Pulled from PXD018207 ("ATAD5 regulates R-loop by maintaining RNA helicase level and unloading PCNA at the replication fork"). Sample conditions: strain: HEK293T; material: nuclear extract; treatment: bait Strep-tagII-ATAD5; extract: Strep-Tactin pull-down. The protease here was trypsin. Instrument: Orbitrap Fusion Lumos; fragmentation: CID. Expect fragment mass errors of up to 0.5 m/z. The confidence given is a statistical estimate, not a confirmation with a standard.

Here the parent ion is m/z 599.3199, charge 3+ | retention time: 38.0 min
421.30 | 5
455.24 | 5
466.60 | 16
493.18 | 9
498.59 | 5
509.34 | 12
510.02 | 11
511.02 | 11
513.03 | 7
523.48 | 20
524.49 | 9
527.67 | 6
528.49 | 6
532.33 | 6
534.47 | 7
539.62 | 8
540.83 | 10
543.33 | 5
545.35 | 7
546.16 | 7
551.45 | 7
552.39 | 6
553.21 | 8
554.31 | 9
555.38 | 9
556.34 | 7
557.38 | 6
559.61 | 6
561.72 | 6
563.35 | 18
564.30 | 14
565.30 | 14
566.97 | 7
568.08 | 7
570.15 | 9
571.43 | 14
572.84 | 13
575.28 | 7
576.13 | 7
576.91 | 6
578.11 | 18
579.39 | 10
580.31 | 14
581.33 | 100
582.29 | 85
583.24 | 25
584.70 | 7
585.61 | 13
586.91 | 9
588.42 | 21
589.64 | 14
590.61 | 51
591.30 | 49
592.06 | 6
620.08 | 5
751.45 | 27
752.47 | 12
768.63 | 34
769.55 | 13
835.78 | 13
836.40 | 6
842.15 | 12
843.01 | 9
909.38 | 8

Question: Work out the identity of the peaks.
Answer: 588.42 = y6+, 751.45 = y7+, 575.28 = y10++, 768.63 = y13++, 842.15 = y14++, 421.30 = b3+, 523.48 = b8++, 752.47 = y7+ iso1

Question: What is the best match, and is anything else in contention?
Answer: {"IM(ox)C(cam)ILRELYGVGVEK": "99%"}

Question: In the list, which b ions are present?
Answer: b3 and b8.

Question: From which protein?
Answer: Replication factor C subunit 3 (RFC3, P40938), residues 52 to 66.